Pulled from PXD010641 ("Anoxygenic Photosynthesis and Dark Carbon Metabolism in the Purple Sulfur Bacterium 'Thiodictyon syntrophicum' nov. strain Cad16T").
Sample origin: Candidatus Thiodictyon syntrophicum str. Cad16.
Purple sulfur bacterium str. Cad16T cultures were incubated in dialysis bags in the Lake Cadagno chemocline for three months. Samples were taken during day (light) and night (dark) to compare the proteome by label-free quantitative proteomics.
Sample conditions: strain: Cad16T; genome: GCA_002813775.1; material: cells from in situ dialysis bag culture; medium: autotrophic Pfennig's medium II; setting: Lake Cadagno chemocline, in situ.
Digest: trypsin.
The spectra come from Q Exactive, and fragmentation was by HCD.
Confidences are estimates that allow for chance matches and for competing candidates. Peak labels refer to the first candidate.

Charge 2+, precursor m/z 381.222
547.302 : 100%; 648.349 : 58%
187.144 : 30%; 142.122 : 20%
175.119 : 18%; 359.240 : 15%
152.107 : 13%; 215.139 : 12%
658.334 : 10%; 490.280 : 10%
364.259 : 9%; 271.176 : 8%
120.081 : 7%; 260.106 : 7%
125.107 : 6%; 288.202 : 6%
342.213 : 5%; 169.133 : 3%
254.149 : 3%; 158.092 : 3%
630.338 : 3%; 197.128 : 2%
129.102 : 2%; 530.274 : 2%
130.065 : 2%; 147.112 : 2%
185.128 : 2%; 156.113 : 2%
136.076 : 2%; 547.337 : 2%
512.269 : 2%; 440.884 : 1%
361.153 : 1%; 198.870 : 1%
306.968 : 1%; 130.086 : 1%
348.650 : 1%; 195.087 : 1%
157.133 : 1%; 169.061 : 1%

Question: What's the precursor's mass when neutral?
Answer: Taking the proton mass 1.00728 off the m/z and then multiplying by 2 gives 760.429 Da.

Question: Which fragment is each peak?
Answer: y1 at 175.12, y2 at 288.20, y3 at 359.24, y4 at 490.28, y5 at 547.30, y6 at 648.35, b2 at 215.14, y1-NH3 at 158.09, y2-NH3 at 271.18, y3-NH3 at 342.21, y5-NH3 at 530.27, y6-H2O at 630.34, b2-H2O at 197.13, b3-H2O at 254.15, a2 at 187.14, int AL-CO at 157.13, int AL at 185.13, int GMA at 260.11, int TGMA at 361.15

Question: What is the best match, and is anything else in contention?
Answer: LTGMALR
Match confidence: near certain